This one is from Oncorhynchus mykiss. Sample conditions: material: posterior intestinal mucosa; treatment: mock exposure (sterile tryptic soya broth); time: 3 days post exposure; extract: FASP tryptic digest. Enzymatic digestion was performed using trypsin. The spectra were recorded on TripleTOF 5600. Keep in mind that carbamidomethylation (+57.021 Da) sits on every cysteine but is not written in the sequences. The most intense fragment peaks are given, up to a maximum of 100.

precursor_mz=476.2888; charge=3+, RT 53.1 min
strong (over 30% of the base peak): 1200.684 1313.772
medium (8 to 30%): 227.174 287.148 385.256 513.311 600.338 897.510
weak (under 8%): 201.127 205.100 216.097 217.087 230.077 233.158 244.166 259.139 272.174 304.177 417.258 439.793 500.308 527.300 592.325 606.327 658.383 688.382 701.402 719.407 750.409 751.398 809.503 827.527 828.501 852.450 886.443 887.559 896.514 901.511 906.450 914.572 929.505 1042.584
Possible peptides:
- ILFRPVTSQLPR | 99%
Formula: C66H111N19O16 | Intensity explained: 76% | Cleavages seen: 8 of 11 | Order not shown by the fragments: F3-R4, P5-V6, P11-R12
Explained peaks: {"y10": 1200.684, "y11": 1313.772, "y8": 897.510, "b2": 227.174, "y5": 600.338, "y3": 385.256, "y4": 513.311, "int FR": 304.177, "y6": 701.402, "y10-NH3^2+": 592.325, "int LFR": 417.258, "b7-H2O": 809.503, "b7": 827.527, "y2": 272.174, "b9": 1042.584, "int SQ": 216.097}